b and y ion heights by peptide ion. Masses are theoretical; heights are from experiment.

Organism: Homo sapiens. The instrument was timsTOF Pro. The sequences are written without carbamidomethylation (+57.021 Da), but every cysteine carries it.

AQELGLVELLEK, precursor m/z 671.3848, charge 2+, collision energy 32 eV
329.146 985 b3
389.239 575 y3
442.230 479 b4
499.251 424 b5
502.324 486 y4
612.335 438 b6
631.366 342 y5
730.435 370 y6
840.446 287 b8
843.519 438 y7
900.540 999 y8
953.530 404 b9
1013.624 732 y9
1142.667 630 y10

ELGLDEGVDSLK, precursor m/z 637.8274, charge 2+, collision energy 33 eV
243.134 636 b2
300.155 363 b3
347.229 331 y3
413.239 448 b4
462.256 582 y4
528.266 493 b5
561.324 502 y5
618.346 322 y6
747.388 690 y7
813.399 314 b8
862.415 999 y8
975.499 650 y9
1032.521 493 y10

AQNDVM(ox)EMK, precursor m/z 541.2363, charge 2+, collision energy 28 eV
407.196 999 y3
429.173 973 b4
554.231 981 y4
653.300 592 y5
768.327 248 y6
882.370 637 y7

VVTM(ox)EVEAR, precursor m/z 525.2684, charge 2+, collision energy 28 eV
246.156 772 y2
300.192 286 b3
375.199 486 y3
447.227 702 b4
474.267 524 y4
603.310 999 y5
675.338 119 b6
750.345 427 y6
851.393 670 y7
950.461 124 y8

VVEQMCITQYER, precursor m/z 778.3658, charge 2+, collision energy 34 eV
456.245 359 b4
467.225 999 y3
587.286 700 b5
595.283 675 y4
696.331 316 y5
747.316 538 b6
809.415 666 y6
860.400 171 b7
969.446 85 y7
1100.486 504 y8
1228.545 418 y9
1357.588 290 y10

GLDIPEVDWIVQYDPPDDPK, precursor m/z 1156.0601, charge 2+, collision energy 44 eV
286.140 430 b3
399.224 563 b4
496.277 599 b5
571.272 345 y5
668.325 999 y6
724.388 254 b7
783.352 206 y7
839.415 133 b8
946.415 248 y8
1025.494 151 b9
1074.474 454 y9
1138.578 224 b10
1173.542 339 y10
1237.646 406 b11

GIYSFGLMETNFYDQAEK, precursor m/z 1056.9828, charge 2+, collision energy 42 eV
334.176 409 b3
475.251 636 y4
590.278 356 y5
625.298 689 b6
738.382 424 b7
998.465 333 b9
1014.453 568 y8
1099.513 999 b10
1244.543 726 y10

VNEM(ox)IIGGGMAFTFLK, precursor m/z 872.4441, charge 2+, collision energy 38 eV
214.119 212 b2
260.197 71 y2
343.161 217 b3
407.265 323 y3
490.197 776 b4
508.313 280 y4
603.281 683 b5
655.381 192 y5
716.365 144 b6
726.419 172 y6
773.386 64 b7
830.408 146 b8
857.459 126 y7
887.429 126 b9
914.480 265 y8
971.502 449 y9
1018.470 42 b10
1028.523 999 y10
1089.507 18 b11
1141.607 508 y11
1236.575 37 b12
1254.692 88 y12
1401.727 99 y13
1530.770 84 y14

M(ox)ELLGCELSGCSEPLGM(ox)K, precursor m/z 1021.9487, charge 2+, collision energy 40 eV
390.169 882 b3
503.253 606 b4
690.349 404 y6
962.432 287 b8
994.433 393 y9
1266.516 999 b11

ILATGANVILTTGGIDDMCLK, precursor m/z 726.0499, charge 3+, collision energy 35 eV
227.175 999 b2
298.213 319 b3
420.228 478 y3
456.282 208 b5
527.319 256 b6
551.268 319 y4
605.776 603 y11 2+
641.362 241 b7
662.318 555 y12 2+
666.295 478 y5
718.860 560 y13 2+
740.430 391 b8
781.322 333 y6
853.514 294 b9
894.406 275 y7
951.427 613 y8
966.598 415 b10
1008.449 405 y9
1109.497 241 y10
1210.544 183 y11
1323.628 48 y12
1436.712 444 y13

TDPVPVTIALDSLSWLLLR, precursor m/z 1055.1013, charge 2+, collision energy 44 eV
314.135 211 b3
401.287 999 y3
413.203 985 b4
510.256 633 b5
710.372 879 b7
787.482 647 y6
823.456 422 b8
987.599 542 y8
1102.625 851 y9

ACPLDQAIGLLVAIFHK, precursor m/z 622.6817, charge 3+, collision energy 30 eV
431.240 926 y3
499.313 999 y9 2+
544.324 728 y4
615.361 749 y5
685.297 593 b6
714.430 531 y6
756.334 656 b7
769.459 458 y14 2+
817.985 968 y15 2+
827.514 770 y7
1110.703 624 y10
1181.740 104 y11
1424.826 104 y13

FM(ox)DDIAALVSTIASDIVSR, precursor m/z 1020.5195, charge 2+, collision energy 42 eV
361.219 398 y3
525.165 550 b4
589.330 956 y5
676.362 442 y6
709.286 384 b6
747.400 550 y7
780.323 999 b7
860.484 442 y8
893.407 65 b8
961.531 463 y9
992.476 355 b9
1048.563 246 y10
1079.508 297 b10
1147.632 376 y11